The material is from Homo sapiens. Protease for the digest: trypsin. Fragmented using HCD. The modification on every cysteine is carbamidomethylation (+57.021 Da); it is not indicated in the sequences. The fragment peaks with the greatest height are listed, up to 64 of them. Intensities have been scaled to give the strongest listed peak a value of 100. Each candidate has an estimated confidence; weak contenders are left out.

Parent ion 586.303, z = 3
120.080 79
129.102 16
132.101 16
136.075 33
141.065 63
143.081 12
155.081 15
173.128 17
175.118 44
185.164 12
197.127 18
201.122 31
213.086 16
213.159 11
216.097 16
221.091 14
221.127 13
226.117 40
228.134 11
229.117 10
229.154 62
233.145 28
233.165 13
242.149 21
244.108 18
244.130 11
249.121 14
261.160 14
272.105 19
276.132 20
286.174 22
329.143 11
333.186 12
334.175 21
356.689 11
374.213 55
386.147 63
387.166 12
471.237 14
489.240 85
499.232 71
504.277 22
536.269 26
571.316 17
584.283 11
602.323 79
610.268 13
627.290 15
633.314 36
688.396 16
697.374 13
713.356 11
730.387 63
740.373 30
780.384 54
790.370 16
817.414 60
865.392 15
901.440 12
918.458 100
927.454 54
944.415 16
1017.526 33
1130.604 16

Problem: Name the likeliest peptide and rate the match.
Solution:
- (carb)-PMNIQLVTSQIDAQR, probability 99%

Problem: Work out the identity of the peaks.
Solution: 175.118 (y1), 374.213 (y3), 489.240 (y4), 602.323 (y5), 730.387 (y6), 817.414 (y7), 918.458 (y8), 1017.526 (y9), 1130.604 (y10), 141.065 (b1), 272.105 (b2), 386.147 (b3), 499.232 (b4), 627.290 (b5), 740.373 (b6), 713.356 (y6-NH3), 356.689 (y6-H2O²⁺), 901.440 (y8-NH3), 610.268 (b5-NH3), 244.108 (a2), 471.237 (a4), 173.128 (internal VT-CO), 185.164 (internal LV-CO), 201.122 (internal VT), 213.159 (internal LV), 216.097 (internal SQ), 228.134 (internal NI), 229.117 (internal ID), 242.149 (internal IQ)